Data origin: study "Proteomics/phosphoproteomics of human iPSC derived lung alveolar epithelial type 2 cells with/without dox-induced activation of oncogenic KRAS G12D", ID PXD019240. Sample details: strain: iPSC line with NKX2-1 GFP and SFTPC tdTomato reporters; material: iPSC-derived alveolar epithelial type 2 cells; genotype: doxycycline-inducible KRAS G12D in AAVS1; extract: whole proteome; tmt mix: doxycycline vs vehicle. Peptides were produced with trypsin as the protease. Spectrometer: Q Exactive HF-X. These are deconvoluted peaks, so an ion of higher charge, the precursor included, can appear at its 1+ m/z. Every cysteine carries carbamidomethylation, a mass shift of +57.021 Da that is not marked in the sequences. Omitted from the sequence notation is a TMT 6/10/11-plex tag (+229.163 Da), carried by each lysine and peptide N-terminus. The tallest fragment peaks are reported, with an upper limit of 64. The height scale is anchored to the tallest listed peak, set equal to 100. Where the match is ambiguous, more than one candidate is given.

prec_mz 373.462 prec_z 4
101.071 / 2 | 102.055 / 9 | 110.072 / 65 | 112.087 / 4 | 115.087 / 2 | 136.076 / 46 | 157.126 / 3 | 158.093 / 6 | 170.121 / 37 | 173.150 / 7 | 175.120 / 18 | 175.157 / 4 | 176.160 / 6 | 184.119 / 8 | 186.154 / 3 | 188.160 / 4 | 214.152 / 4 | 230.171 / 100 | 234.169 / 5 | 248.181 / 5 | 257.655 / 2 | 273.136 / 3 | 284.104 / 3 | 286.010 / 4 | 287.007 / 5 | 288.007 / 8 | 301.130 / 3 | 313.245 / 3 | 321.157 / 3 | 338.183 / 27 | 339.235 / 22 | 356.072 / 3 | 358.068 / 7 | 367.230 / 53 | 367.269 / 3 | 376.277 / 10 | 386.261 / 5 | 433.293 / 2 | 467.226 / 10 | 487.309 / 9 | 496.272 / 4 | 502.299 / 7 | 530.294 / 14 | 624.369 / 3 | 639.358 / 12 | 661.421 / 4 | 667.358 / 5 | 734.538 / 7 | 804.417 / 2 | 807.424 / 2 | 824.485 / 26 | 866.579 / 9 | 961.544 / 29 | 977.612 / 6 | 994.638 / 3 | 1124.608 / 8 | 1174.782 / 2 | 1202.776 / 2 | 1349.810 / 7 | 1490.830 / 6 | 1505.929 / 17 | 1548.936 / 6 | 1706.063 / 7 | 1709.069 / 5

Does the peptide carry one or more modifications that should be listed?
No modifications to list.

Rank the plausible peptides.
HYHKEYR
Estimated confidence: confident
Competing matches: -

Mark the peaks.
102.055: imm(E) | 110.072: imm(H) | 112.087: imm(R-NH3) | 136.076: imm(Y) | 158.093: y(1)-NH3 | 175.120: y(1) | 184.119: b(1)++ | 230.171: cleaved tag | 273.136: YH-CO internal | 301.130: YH internal | 321.157: y(2)-NH3 | 338.183: y(2) | 339.235: a(1) | 367.230: b(1) | 467.226: y(3) | 487.309: KE internal | 502.299: a(2) | 530.294: b(2) | 624.369: HKE internal | 639.358: a(3) | 667.358: b(3) | 824.485: y(4) | 961.544: y(5) | 1124.608: y(6) | 1490.830: parent

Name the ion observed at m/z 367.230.
At m/z 367.230: b(1), corresponding to the first residue (H), charge 1+.

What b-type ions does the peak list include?
b1, b2 and b3.